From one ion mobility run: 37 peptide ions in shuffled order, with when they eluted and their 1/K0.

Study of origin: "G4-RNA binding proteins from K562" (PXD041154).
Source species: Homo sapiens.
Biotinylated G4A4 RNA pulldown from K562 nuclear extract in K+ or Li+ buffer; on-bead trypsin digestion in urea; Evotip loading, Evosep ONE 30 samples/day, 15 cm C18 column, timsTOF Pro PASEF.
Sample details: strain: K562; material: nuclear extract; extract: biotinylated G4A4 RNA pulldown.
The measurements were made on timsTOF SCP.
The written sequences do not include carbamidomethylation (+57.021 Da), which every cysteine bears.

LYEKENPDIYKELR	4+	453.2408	19.3	0.792
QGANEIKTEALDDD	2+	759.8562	17.5	0.985
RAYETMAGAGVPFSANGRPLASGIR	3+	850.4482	24.5	1.097
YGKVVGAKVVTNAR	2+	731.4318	11.3	1.069
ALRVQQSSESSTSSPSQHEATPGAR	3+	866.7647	10.7	0.947
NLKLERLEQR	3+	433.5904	15.1	0.744
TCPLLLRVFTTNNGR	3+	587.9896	33.3	0.853
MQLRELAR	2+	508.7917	16.5	0.860
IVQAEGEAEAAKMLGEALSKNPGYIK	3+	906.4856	35.6	1.124
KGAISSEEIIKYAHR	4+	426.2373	18.3	0.726
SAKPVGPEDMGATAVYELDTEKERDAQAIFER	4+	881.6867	31.7	1.095
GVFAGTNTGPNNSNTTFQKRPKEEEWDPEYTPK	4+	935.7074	21.5	1.006
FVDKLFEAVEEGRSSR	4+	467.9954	27.9	0.816
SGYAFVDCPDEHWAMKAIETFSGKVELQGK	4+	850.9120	41.7	1.042
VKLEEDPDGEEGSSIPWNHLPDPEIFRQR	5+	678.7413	32.0	0.945
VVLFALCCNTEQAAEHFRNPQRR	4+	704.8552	28.0	0.918
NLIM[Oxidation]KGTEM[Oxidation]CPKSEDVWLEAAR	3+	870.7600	24.2	0.986
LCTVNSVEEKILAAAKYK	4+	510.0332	30.9	0.791
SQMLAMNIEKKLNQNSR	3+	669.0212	22.8	0.938
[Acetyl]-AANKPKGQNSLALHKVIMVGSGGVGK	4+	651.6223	19.1	0.945
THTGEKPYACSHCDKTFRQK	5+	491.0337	7.1	0.758
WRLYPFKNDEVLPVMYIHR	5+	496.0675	34.0	0.811
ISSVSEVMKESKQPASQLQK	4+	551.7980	18.9	0.872
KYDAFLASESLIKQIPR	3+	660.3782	32.4	0.984
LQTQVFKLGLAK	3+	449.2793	25.1	0.772
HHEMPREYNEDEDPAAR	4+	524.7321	11.3	0.815
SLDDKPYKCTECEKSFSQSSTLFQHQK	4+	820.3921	18.9	1.015
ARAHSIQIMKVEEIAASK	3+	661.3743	19.6	0.922
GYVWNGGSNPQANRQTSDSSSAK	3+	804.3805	15.9	0.918
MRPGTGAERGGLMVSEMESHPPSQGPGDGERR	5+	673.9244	17.6	0.946
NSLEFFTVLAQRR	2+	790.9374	35.1	1.091
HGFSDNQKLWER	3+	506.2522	17.8	0.807
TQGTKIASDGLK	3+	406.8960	10.9	0.766
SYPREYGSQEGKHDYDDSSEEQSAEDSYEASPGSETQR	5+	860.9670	16.4	1.022
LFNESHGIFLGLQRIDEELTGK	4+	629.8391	41.9	0.895
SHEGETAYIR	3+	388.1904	11.6	0.699
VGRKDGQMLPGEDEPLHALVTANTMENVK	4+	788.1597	27.6	1.034